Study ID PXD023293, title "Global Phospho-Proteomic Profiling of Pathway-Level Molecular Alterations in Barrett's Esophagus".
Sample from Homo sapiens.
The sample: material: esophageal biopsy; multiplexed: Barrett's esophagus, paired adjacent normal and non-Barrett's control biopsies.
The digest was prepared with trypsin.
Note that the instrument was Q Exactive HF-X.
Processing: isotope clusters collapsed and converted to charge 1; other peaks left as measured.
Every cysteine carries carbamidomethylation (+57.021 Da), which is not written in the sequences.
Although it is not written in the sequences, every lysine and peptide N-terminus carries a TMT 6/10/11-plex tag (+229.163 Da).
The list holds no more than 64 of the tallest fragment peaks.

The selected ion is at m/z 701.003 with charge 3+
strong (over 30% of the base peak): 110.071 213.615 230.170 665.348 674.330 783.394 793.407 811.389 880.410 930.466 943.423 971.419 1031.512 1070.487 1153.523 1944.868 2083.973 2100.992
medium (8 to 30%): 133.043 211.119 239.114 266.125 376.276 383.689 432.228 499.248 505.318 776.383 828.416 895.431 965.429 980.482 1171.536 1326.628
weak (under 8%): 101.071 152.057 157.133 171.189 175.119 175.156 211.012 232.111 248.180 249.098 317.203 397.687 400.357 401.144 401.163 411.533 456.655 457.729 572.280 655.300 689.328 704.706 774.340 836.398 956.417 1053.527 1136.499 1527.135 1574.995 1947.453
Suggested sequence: SDAGNHCVTHQCEK, probability 99%
PTMs: only the fixed ones; Elemental formula: C79[13C]8H139N25[15N]2O29S2; Monoisotopic mass: 2099.9883 Da; Bond coverage: 11 of 13; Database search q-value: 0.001; From protein: Mucin-5AC (MUC5AC, P98088); Protein positions: 5471-5484; Species: Homo sapiens; Measured neutral mass: 2099.987 Da; Peptide ends: one end was not made by the enzyme
Fragment annotation:
- immonium Q, 101.071
- immonium H, 110.071
- immonium C(cam), 133.043
- internal TH-CO, 211.119
- tag ion, 230.170
- internal TH, 239.114
- internal HQ, 266.125
- b(1), 317.203
- y(1), 376.276
- b(6)-NH3^2, 397.687
- b(2), 432.228
- y(2), 505.318
- y(3), 665.348
- b(5), 674.330
- y(4)-NH3, 776.383
- a(6), 783.394
- y(4), 793.407
- b(6), 811.389
- y(5), 930.466
- a(7), 943.423
- b(7), 971.419
- y(6), 1031.512
- b(8), 1070.487
- b(9)-H2O, 1153.523
- b(9), 1171.536
- precursor, 2100.992